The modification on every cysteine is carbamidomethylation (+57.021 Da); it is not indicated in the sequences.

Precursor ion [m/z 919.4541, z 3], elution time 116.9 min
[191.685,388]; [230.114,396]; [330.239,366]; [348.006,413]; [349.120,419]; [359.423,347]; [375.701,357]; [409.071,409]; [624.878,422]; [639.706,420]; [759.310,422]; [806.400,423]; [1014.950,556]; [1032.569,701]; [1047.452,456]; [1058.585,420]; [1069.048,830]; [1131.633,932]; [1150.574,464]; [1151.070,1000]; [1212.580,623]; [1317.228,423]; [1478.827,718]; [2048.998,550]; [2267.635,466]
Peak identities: {"y7": 806.400, "y9": 1032.569, "y10": 1131.633, "y13": 1478.827, "y19++": 1069.048, "y20++": 1150.574, "y20++ isotope": 1151.070}
Ranking:
#1 QAAWYPSETDEPHLVLLTSDNTIR (0.90)
Mods: none
Elemental formula: C122H186N32O41
Protein: Nucleoporin 88 (NUP88, A0A671XLS3)
Position in protein: 155-178
Observed mass: 2755.340 Da
Order taken from the database: Q1-W4, P6-E11, P12-L14, T18-R24

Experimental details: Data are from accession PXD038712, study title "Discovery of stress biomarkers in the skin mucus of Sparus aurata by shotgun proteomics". Taxon: Sparus aurata. Protease used: trypsin. Instrument used: Q Exactive.